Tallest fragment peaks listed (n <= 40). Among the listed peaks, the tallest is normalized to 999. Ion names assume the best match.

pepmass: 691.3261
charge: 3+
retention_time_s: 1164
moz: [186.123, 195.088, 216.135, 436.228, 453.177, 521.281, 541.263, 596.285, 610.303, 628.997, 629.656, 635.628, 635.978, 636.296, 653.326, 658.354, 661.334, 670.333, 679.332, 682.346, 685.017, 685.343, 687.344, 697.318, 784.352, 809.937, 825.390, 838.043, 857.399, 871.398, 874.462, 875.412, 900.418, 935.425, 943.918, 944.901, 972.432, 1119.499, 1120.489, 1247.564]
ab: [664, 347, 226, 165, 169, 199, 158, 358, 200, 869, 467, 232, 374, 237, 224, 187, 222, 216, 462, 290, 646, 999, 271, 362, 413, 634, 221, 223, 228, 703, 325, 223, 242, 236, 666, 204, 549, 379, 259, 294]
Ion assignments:
596.285 → y5
784.352 → y7 +ST
871.398 → y8 +S
972.432 → y9 +T
1119.499 → y10 +F
1247.564 → y11 +Q
900.418 → y16(2+)
943.918 → y17(2+) +S
186.123 → b2 +GK
697.318 → b7
935.425 → y17-NH3(2+)
636.296 → b12-NH3(2+)
679.332 → b13-H2O(2+)
Likeliest peptide: GKSSSYSKQFTSSTSYNRG
Confidence: 0.99
Runners-up: none in contention
Modified residues: none | Formula: C87H134N26O33 | Theoretical neutral mass: 2070.9607 Da | Share of listed intensity explained: 39% | Bonds covered: 9 of 18 | Source protein: Fibrinogen alpha chain (FGA, P02671) | Location: 574-592 | Organism: Homo sapiens | Measured neutral mass: 2070.956 Da

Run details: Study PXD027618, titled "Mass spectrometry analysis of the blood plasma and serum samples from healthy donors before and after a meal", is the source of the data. This sample is of Homo sapiens origin. Healthy donors gave serum before a meal and 3, 5, 7 and 9 h after a meal to follow how microbiota-derived (non-human) peptides in the bloodstream change over time after food intake. Serum peptidomes were searched against a combined human and human-microbiota protein database. Recorded for this sample: material: blood serum; clinical group: healthy; extract: endogenous peptides (below 10 kDa ultrafiltrate, C18 desalted). Which protease was used? None; the peptides were measured undigested. MS instrument: Q Exactive HF.